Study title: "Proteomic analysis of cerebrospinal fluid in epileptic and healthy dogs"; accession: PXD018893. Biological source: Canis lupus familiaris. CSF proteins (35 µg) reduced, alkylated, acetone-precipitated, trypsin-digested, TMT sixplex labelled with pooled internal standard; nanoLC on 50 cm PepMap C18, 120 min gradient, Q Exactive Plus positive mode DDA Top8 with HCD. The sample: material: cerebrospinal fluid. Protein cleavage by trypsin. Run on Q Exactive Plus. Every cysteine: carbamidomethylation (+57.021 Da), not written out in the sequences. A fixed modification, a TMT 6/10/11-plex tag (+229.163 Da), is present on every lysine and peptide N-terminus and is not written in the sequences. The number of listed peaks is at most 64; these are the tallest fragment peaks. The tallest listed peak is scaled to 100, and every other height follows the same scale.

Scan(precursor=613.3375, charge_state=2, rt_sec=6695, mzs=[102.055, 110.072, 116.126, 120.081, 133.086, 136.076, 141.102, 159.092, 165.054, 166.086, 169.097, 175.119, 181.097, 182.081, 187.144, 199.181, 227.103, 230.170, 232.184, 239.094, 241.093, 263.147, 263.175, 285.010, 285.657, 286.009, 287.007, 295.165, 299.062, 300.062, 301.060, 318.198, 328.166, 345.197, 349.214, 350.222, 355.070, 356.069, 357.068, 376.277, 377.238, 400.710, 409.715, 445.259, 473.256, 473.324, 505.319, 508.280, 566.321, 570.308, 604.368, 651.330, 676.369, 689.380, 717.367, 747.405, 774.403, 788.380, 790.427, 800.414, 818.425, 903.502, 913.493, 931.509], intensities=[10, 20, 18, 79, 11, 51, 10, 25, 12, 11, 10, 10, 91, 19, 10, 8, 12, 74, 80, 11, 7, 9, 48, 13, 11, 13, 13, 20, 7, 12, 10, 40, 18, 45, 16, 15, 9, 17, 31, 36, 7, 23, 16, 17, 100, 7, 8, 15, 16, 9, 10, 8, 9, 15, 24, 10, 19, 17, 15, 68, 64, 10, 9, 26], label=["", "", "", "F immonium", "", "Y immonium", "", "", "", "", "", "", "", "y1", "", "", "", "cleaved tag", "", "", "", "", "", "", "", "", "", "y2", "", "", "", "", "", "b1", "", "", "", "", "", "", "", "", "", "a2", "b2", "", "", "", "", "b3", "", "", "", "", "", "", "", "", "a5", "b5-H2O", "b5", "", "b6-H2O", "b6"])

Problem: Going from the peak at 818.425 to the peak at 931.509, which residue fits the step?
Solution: Gap of 113.084 observed, consistent with residue mass 113.084 for leucine or isoleucine (L/I).

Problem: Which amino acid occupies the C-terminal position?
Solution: Tyrosine (Y).

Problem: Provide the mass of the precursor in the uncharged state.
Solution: M = (m/z − 1.00728) × 2 = 1224.660 Da.

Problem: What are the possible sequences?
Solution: DQPFTILY 0.99